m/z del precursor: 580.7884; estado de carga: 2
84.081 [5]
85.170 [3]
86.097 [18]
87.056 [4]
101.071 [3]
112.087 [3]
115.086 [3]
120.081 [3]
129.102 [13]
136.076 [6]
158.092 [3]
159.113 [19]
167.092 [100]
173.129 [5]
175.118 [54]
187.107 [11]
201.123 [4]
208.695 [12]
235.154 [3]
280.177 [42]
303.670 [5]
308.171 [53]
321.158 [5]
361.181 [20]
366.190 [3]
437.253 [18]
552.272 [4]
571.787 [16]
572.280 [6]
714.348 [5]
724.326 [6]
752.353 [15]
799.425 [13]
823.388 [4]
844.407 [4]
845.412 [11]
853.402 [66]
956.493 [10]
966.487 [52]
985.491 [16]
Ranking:
* H[Carbamidomethyl]LTAEDVYR - likely, 80%
* [Carbamidomethyl]-HLTAEDVYR - long shot, 10%
Ion assignments for the first candidate: L/I immonium (86.097), R-17 immonium (112.087), Y immonium (136.076), y1-17 (158.092), a1 (167.092), y1 (175.118), a2 (280.177), b2 (308.171), y2-17 (321.158), y3 (437.253), y4 (552.272), p-18(2+) (571.787), p-17(2+) (572.280), b6 (724.326), y6 (752.353), b7 (823.388), y7 (853.402), y8 (966.487)

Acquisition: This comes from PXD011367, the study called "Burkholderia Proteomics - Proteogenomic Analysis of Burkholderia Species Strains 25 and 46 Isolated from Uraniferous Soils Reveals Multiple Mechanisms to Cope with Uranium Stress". organism=Burkholderia sp. H5.7(2011). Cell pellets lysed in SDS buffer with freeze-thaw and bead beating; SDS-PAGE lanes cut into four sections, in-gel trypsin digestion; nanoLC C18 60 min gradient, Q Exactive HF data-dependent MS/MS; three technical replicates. Digestion was done with trypsin.